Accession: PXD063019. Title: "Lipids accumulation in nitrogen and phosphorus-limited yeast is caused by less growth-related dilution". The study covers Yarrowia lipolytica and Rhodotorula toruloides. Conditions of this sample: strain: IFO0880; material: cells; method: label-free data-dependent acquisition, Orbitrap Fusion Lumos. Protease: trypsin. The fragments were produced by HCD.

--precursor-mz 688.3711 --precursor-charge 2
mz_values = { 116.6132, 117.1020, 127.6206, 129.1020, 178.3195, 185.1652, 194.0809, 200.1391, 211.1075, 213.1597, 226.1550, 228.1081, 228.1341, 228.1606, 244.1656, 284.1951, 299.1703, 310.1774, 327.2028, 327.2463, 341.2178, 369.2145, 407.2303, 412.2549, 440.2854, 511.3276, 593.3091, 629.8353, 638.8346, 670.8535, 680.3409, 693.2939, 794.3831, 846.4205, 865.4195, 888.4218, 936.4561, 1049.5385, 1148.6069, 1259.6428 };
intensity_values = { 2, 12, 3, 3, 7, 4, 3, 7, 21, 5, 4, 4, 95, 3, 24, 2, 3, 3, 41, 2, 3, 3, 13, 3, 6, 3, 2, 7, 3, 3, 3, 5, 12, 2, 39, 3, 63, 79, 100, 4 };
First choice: VQVLAANSWYPK (confidence 0.99)
Modifications: none; Formula: C65H98N16O17; Explained intensity: 91%; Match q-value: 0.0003; Measured neutral mass: 1374.728 Da; Stretches of unproven order: P11-K12
What each peak is:
* 129.1020 = y1-H2O+
* 185.1652 = int. VL-CO
* 200.1391 = a2+
* 211.1075 = b2-NH3+
* 213.1597 = int. VL
* 226.1550 = y2-H2O+
* 228.1341 = b2+
* 244.1656 = y2+
* 284.1951 = int. VLA
* 310.1774 = b3-NH3+
* 327.2028 = b3+
* 341.2178 = int. QVL
* 407.2303 = y3+
* 412.2549 = int. QVLA
* 440.2854 = b4+
* 511.3276 = b5+
* 593.3091 = y4+
* 629.8353 = y11-H2O++
* 638.8346 = y11++
* 680.3409 = y5+
* 794.3831 = y6+
* 865.4195 = y7+
* 936.4561 = y8+
* 1049.5385 = y9+
* 1148.6069 = y10+
* 1259.6428 = y11-NH3+